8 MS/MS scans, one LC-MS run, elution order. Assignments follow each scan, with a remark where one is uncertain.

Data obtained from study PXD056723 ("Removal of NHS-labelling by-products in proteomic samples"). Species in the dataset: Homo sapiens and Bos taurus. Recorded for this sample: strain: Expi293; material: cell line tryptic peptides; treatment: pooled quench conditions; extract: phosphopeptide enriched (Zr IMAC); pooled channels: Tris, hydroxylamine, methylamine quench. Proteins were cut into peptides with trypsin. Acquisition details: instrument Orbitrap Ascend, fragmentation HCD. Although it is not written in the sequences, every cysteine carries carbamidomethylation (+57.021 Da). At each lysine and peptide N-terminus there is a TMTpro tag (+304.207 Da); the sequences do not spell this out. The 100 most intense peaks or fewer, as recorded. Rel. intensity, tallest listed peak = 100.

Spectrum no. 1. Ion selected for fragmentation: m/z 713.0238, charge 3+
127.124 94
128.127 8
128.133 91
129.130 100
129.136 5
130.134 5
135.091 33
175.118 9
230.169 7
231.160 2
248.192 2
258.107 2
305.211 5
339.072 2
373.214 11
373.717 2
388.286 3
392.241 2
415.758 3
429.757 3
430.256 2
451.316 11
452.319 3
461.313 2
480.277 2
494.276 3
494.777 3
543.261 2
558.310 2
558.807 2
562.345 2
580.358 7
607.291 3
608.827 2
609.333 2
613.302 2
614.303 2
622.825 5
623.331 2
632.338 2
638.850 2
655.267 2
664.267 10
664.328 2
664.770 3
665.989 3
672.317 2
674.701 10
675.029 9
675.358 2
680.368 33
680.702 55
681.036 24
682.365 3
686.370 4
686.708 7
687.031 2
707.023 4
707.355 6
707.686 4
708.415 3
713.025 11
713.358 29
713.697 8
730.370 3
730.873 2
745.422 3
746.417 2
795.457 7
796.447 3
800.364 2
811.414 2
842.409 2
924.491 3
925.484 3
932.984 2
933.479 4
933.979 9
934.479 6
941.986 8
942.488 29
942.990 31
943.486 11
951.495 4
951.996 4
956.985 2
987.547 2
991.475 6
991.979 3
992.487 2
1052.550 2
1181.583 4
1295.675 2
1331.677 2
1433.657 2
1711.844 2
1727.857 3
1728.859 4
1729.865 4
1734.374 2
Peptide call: RSQS(ph)IEQESQEK (confidence 75%); RS(ph)QSIEQESQEK (confidence 20%)
Same sequence; the site is what is uncertain.
Fragment assignments (first sequence):
mz,ion
127.124,reporter
128.127,reporter
128.133,reporter
129.130,reporter
129.136,reporter
130.134,reporter
231.160,b1++
305.211,tag ion
373.214,b4-H3PO4++
373.717,b4-H3PO4++ 13C
429.757,b5-H3PO4++
430.256,b5-H3PO4++ 13C
451.316,y1+
452.319,y1+ 13C
461.313,b1+
494.276,b6-H3PO4++
494.777,b6-H3PO4++ 13C
543.261,b6++
558.310,b7-H3PO4++
558.807,b7-H3PO4++ 13C
562.345,y2-H2O+
580.358,y2+
607.291,b7++
622.825,b8-H3PO4++
623.331,b8-H3PO4++ 13C
680.368,parent-H3PO4+++
680.702,parent-H3PO4+++ 13C
681.036,parent-H3PO4+++ 13C2
707.023,parent-H2O+++
707.355,parent-NH3+++
707.686,parent-NH3+++ 13C
708.415,y3+
713.025,parent+++
730.370,b10-H3PO4++
730.873,b10-H3PO4++ 13C
745.422,b4-H3PO4+
795.457,y4+
924.491,y5+
987.547,b6-H3PO4+
1052.550,y6+
1181.583,y7+
1331.677,b9-H3PO4+

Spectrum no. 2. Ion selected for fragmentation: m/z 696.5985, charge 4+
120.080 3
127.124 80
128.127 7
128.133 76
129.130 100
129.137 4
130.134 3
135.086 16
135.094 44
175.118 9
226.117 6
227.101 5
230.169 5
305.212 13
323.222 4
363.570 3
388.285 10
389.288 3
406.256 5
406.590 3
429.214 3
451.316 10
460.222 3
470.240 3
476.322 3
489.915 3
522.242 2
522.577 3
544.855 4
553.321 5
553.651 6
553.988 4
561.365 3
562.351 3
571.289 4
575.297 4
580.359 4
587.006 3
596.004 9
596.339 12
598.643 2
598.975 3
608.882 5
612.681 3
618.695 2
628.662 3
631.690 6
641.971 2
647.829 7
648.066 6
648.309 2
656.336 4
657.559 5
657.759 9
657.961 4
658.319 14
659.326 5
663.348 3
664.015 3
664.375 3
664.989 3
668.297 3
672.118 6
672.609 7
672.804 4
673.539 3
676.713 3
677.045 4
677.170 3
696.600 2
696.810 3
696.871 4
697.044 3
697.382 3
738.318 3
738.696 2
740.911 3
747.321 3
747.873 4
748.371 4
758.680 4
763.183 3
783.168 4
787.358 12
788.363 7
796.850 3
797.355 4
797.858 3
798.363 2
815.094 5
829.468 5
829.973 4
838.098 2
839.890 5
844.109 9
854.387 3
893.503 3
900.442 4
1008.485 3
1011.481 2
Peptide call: TKLHQLS(ph)GSDQLESTAHSR (confidence 40%); TKLHQLSGS(ph)DQLESTAHSR (confidence 30%); TKLHQIS(ph)GSDQLESTAHSR (confidence 20%)
Fragment assignments (first sequence):
mz,ion
127.124,reporter
128.127,reporter
128.133,reporter
129.130,reporter
129.137,reporter
130.134,reporter
175.118,y1+
305.212,tag ion
363.570,b4+++
406.256,b1+
470.240,y4+
476.322,b3++
544.855,b4++
571.289,y5+
608.882,b5++
628.662,b11+++
658.319,y6+
659.326,y6+ 13C
672.118,parent-H3PO4++++
787.358,y7+
788.363,y7+ 13C
829.468,b10-H3PO4++
829.973,b10-H3PO4++ 13C
893.503,b11-H3PO4++
900.442,y8+
1011.481,y9-NH3+

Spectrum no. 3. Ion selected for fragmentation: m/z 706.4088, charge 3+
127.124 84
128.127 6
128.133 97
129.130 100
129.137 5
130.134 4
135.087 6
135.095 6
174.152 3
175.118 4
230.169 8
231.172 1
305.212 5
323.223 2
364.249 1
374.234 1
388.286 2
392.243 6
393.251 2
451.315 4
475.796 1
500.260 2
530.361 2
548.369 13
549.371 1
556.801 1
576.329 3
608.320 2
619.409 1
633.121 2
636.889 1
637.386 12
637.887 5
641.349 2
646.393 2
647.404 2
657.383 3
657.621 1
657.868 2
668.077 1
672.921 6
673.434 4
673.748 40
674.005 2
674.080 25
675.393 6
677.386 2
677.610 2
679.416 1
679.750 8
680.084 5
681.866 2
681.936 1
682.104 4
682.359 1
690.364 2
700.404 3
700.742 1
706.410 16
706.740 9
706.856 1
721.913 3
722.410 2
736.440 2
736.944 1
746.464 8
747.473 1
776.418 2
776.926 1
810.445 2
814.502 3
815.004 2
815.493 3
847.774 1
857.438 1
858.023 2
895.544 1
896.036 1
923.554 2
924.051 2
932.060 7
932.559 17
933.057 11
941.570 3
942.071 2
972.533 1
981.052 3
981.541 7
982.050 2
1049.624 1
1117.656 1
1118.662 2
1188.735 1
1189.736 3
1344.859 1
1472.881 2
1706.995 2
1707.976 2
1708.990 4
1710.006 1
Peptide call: SPSVPKS(ph)PTPK (confidence 98%)
Calculated monoisotopic mass: 2116.2115 Da
Backbone bonds with an ion: 6 of 10
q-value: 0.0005
Residues the ladder does not order: P2-S3, P5-S7, P8-T9
Fragment assignments:
mz,ion
127.124,reporter
128.127,reporter
128.133,reporter
129.130,reporter
129.137,reporter
130.134,reporter
305.212,tag ion
364.249,a1+
392.243,b1+
451.315,y1+
530.361,y2-H2O+
548.369,y2+
549.371,y2+ 13C
576.329,b3+
637.386,b7-H3PO4++
637.887,b7-H3PO4++ 13C
647.404,a4+
657.383,b4-H2O+
672.921,y7-H3PO4++
673.748,parent-H3PO4+++
674.080,parent-H3PO4+++ 13C
675.393,b4+
700.404,parent-H2O+++
700.742,parent-H2O+++ 13C
706.410,parent+++
706.740,parent+++ 13C
721.913,y7++
722.410,y7++ 13C
736.440,b9-H3PO4++
736.944,b9-H3PO4++ 13C
746.464,y4+
747.473,y4+ 13C
776.418,b9-H2O++
776.926,b9-H2O++ 13C
814.502,y10-H3PO4++
815.004,y10-H3PO4++ 13C
815.493,y5-H3PO4+
1707.976,y10-H2O+
1708.990,y10-H2O+ 13C
1710.006,y10-H2O+ 13C2

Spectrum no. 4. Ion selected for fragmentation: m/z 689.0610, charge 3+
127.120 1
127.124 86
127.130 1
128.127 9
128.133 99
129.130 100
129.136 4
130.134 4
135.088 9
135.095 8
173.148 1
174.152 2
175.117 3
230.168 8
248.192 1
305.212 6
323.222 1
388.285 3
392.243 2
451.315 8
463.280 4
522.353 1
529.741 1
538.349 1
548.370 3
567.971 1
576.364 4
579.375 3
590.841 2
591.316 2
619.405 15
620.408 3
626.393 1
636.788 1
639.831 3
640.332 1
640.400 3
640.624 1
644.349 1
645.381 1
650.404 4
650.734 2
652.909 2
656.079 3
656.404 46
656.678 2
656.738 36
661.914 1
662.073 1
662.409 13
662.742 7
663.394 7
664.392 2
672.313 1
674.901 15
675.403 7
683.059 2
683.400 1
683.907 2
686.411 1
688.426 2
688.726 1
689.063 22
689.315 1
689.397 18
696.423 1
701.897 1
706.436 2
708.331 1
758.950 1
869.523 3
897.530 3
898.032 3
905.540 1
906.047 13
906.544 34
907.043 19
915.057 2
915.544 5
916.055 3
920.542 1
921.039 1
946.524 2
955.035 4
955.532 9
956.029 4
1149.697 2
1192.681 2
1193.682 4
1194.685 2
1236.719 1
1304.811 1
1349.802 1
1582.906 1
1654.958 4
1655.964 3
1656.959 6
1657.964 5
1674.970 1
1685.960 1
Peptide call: SALSPSKS(ph)PAK (confidence 99%)
Calculated monoisotopic mass: 2064.1802 Da
Backbone bonds with an ion: 7 of 10
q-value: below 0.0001
Residues the ladder does not order: P5-S8
Fragment assignments:
mz,ion
127.120,reporter
127.124,reporter
127.130,reporter
128.127,reporter
128.133,reporter
129.130,reporter
129.136,reporter
130.134,reporter
305.212,tag ion
392.243,b1+
451.315,y1+
463.280,b2+
522.353,y2+
548.370,a3+
576.364,b3+
619.405,y3+
620.408,y3+ 13C
645.381,b4-H2O+
652.909,y7-H3PO4++
656.404,parent-H3PO4+++
656.738,parent-H3PO4+++ 13C
663.394,b4+
664.392,b4+ 13C
674.901,b8-H3PO4++
675.403,b8-H3PO4++ 13C
683.059,parent-H2O+++
689.063,parent+++
689.397,parent+++ 13C
696.423,y8-H3PO4++
701.897,y7++
758.950,b10-H3PO4++
1304.811,y7-H3PO4+

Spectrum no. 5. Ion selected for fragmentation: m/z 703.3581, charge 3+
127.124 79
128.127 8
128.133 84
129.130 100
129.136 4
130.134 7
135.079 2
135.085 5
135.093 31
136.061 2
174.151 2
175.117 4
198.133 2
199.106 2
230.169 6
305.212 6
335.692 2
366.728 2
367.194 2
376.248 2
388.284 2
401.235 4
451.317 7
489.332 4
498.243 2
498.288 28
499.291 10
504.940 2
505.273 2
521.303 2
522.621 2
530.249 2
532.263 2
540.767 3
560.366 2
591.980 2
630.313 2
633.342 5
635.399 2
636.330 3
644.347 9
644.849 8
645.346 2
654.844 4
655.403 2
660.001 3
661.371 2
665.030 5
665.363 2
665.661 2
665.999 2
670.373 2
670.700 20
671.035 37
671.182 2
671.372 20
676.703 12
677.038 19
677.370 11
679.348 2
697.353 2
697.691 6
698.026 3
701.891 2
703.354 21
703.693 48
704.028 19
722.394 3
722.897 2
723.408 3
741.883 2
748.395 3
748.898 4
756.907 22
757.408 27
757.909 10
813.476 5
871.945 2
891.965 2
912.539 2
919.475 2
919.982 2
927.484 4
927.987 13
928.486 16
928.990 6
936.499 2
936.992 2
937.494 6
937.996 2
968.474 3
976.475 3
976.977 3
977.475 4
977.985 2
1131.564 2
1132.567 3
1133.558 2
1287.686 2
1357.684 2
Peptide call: LHDSSGS(ph)QVGTGFK (confidence 55%); LHDSS(ph)GSQVGTGFK (confidence 35%); LHDS(ph)SGSQVGTGFK (confidence 5%)
Same sequence; the site is what is uncertain.
Fragment assignments (first sequence):
mz,ion
127.124,reporter
128.127,reporter
128.133,reporter
129.130,reporter
129.136,reporter
130.134,reporter
305.212,tag ion
335.692,b3++
451.317,y1+
655.403,y3+
670.373,b3+
670.700,parent-H3PO4+++
671.035,parent-H3PO4+++ 13C
671.372,parent-H3PO4+++ 13C2
697.353,parent-H2O+++
703.354,parent+++
703.693,parent+++ 13C
704.028,parent+++ 13C2
757.408,b4+
813.476,y5+
912.539,y6+

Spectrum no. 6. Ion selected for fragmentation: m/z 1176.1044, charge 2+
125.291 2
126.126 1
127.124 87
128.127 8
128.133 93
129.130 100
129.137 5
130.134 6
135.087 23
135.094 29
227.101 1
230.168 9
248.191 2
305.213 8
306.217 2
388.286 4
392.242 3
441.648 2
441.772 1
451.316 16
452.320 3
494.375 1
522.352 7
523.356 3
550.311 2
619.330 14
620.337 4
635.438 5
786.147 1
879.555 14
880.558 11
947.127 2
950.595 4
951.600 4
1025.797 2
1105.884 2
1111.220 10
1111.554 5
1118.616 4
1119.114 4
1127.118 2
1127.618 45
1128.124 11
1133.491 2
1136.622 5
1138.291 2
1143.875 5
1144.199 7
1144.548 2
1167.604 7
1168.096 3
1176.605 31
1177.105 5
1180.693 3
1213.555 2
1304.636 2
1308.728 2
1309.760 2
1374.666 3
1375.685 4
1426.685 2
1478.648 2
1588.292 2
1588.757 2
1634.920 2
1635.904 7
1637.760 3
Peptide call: STGS(ph)PTQETQAPFIAK (confidence 98%)
Calculated monoisotopic mass: 2350.2067 Da
Backbone bonds with an ion: 8 of 15
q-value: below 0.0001
Residues the ladder does not order: T2-G3, S4-Q7, E8-Q10, P12-F13
Fragment assignments:
mz,ion
126.126,reporter
127.124,reporter
128.127,reporter
128.133,reporter
129.130,reporter
129.137,reporter
130.134,reporter
305.213,tag ion
306.217,tag ion 13C
392.242,b1+
451.316,y1+
452.320,y1+ 13C
522.352,y2+
523.356,y2+ 13C
550.311,b3+
619.330,b4-H3PO4+
620.337,b4-H3PO4+ 13C
635.438,y3+
879.555,y5+
880.558,y5+ 13C
950.595,y6+
951.600,y6+ 13C
1127.118,parent-H3PO4++
1308.728,y9+
1374.666,b11-H3PO4+

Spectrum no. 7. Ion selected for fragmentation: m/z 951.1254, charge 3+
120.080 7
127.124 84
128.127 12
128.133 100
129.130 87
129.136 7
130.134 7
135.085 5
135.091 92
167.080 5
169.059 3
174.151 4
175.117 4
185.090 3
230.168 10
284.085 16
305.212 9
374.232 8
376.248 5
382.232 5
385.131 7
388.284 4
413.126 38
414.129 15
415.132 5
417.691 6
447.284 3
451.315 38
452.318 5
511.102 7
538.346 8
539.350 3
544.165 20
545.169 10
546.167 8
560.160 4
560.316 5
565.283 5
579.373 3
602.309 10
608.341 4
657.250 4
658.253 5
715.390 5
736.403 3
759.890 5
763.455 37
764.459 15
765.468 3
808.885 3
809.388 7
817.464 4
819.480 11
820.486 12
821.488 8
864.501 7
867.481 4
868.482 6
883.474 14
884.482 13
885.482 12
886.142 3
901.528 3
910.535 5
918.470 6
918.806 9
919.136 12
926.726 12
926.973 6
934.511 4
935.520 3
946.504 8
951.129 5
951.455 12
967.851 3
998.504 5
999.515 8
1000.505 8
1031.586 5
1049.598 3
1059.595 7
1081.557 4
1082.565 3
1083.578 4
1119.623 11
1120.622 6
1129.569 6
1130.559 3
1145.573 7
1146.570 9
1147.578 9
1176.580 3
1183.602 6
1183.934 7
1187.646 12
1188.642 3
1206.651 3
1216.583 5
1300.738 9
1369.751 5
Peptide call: S(ph)PHQLLS(ph)PSSFSPSATPSQK (confidence 95%)
Calculated monoisotopic mass: 2850.3851 Da
Backbone bonds with an ion: 7 of 19
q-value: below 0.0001
Residues the ladder does not order: S1-Q4, L5-F11, P13-A15, P17-S18
Fragment assignments:
mz,ion
120.080,imm F
127.124,reporter
128.127,reporter
128.133,reporter
129.130,reporter
129.136,reporter
130.134,reporter
305.212,tag ion
382.232,y4++
417.691,b4++
451.315,y1+
452.318,y1+ 13C
560.316,y8++
565.283,b7-H3PO4++
579.373,y2+
608.341,b3-H3PO4+
736.403,b4-H3PO4+
763.455,y4+
764.459,y4+ 13C
765.468,y4+ 13C2
864.501,y5+
918.470,parent-H3PO4+++
918.806,parent-H3PO4+++ 13C
919.136,parent-H3PO4+++ 13C2
951.129,parent+++
1000.505,y16-H2O++
1119.623,y8+
1120.622,y8+ 13C
1129.569,b7-H3PO4+
1206.651,y9+

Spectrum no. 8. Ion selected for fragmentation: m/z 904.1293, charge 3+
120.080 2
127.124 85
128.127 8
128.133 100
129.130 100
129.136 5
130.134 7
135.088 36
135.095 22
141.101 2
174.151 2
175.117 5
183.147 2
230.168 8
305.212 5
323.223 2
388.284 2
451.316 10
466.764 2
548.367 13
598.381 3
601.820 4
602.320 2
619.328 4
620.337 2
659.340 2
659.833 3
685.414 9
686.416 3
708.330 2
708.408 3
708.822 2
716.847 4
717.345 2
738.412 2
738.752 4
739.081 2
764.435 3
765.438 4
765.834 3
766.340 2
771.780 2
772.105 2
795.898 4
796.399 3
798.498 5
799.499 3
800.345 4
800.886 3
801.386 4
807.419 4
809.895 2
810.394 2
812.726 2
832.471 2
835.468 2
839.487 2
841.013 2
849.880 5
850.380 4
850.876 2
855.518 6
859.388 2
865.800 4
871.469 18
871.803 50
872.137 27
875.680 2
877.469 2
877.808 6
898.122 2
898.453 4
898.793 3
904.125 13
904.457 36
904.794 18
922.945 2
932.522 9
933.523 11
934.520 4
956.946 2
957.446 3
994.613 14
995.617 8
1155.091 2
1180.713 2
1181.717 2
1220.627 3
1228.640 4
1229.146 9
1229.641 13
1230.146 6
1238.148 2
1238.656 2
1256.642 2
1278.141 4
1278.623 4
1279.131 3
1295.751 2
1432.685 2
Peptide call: AQDT(ph)ISRGSDDSVPVISFK (confidence 75%); AQDTISRGS(ph)DDSVPVISFK (confidence 20%); AQDTIS(ph)RGSDDSVPVISFK (confidence 5%)
Same sequence; the site is what is uncertain.
Fragment assignments (first sequence):
mz,ion
120.080,imm F
127.124,reporter
128.127,reporter
128.133,reporter
129.130,reporter
129.136,reporter
130.134,reporter
305.212,tag ion
451.316,y1+
598.381,y2+
601.820,b9-H3PO4++
602.320,b9-H3PO4++ 13C
619.328,b3+
620.337,b3+ 13C
659.340,b10-H3PO4++
685.414,y3+
686.416,y3+ 13C
708.330,b10++
716.847,b11-H3PO4++
717.345,b11-H3PO4++ 13C
765.834,b11++
766.340,b11++ 13C
798.498,y4+
799.499,y4+ 13C
800.345,b4+
809.895,b13-H3PO4++
810.394,b13-H3PO4++ 13C
849.880,b13-H2O++
850.380,b13-H2O++ 13C
850.876,b13-H2O++ 13C2
871.469,parent-H3PO4+++
871.803,parent-H3PO4+++ 13C
872.137,parent-H3PO4+++ 13C2
898.122,parent-H2O+++
898.453,parent-NH3+++
898.793,parent-NH3+++ 13C
904.125,parent+++
904.457,parent+++ 13C
904.794,parent+++ 13C2
956.946,b15++
957.446,b15++ 13C
994.613,y6+
995.617,y6+ 13C
1180.713,y8+
1181.717,y8+ 13C
1295.751,y9+
1432.685,b11-H3PO4+